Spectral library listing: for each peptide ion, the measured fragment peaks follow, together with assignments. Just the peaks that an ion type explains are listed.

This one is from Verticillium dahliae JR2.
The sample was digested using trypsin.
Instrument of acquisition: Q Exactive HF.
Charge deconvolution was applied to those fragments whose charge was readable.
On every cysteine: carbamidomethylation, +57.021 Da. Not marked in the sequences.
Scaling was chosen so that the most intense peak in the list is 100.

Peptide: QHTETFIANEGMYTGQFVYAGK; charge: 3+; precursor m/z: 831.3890
186.088(18) <int. AN>;
186.124(4) <y2-18>;
204.134(32) <y2>;
216.098(15) <int. NE-28>;
219.148(4) <int. FV-28>;
226.082(5) <int. NE-18>;
237.123(11) <int. YT-28>;
244.093(20) <int. NE>;
247.142(3) <int. FV>;
248.114(5) <b2-18>;
249.097(14) <b2-17>;
265.119(12) <int. YT>;
266.120(20) <b2>;
275.172(44) <y3>;
283.104(5) <int. NEG-18>;
287.134(12) <int. TGQ>;
301.114(16) <int. NEG>;
315.128(6) <int. ANE>;
333.155(10) <int. GQF>;
350.147(5) <b3-17>;
432.225(4) <int. GQFV>;
479.191(4) <b4-17>;
496.214(4) <b4>;
537.303(27) <y5>;
577.763(5) <b10-17(2+)>;
579.251(11) <b5-18>;
580.241(15) <b5-17>;
597.267(25) <b5>;
684.376(33) <y6>;
726.324(30) <b6-18>;
727.311(27) <b6-17>;
744.331(57) <b6>;
839.412(17) <b7-18>;
840.393(27) <b7-17>;
857.406(36) <b7>;
869.452(97) <y8>;
910.440(17) <b8-18>;
911.430(15) <b8-17>;
928.452(49) <b8>;
970.504(100) <y9>;
1024.473(9) <b9-18>;
1042.488(11) <b9>;
1133.563(76) <y10>;
1154.522(3) <b10-17>;
1171.529(3) <b10>;
1210.544(10) <b11-18>;
1211.519(15) <b11-17>;
1228.560(25) <b11>;
1264.586(19) <y11>;
1321.619(22) <y12>;
1341.588(5) <b12-18>;
1342.565(9) <b12-17>;
1359.589(18) <b12>
Certainty: almost certain, 99%